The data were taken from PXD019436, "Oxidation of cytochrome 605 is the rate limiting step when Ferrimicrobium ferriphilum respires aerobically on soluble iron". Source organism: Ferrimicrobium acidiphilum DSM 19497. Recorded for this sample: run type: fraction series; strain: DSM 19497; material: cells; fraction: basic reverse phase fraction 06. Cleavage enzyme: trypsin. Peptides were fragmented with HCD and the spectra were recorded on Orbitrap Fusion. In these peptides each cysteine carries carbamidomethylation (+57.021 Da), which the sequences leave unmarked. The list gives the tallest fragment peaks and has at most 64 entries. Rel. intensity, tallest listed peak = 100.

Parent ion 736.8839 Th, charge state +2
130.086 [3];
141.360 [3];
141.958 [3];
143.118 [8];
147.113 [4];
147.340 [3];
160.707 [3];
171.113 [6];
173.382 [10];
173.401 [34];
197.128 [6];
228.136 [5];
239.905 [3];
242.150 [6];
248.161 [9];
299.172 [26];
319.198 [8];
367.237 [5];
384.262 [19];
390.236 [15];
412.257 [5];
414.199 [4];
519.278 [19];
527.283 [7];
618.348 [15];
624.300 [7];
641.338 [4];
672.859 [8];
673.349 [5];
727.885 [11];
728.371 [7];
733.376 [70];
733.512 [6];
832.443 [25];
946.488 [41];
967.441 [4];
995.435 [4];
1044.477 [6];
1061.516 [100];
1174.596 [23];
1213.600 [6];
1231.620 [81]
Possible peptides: {"AGIGLDNVDVEAATK": "99%"}
PTMs: none
Molecular formula: C62H105N17O24
Calculated monoisotopic mass: 1471.7518 Da
Explained intensity: 84%
Bonds covered: 13 of 14
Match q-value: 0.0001
From protein: D-3-phosphoglycerate dehydrogenase (serA, A0A0D8FW32)
Observed mass: 1471.753 Da
Residues the ladder does not order: A1-G2
Peak identities: 130.086 [y1-NH3], 143.118 [GI-CO internal], 147.113 [y1], 171.113 [GI internal], 228.136 [GIG internal], 242.150 [b3], 248.161 [y2], 299.172 [b4], 319.198 [y3], 384.262 [a5], 390.236 [y4], 412.257 [b5], 519.278 [y5], 527.283 [b6], 618.348 [y6], 624.300 [b7-NH3], 672.859 [y13^2+], 727.885 [parent-H2O^2+], 728.371 [parent-NH3^2+], 733.376 [y7], 832.443 [y8], 946.488 [y9], 1061.516 [y10], 1174.596 [y11], 1213.600 [y12-H2O], 1231.620 [y12]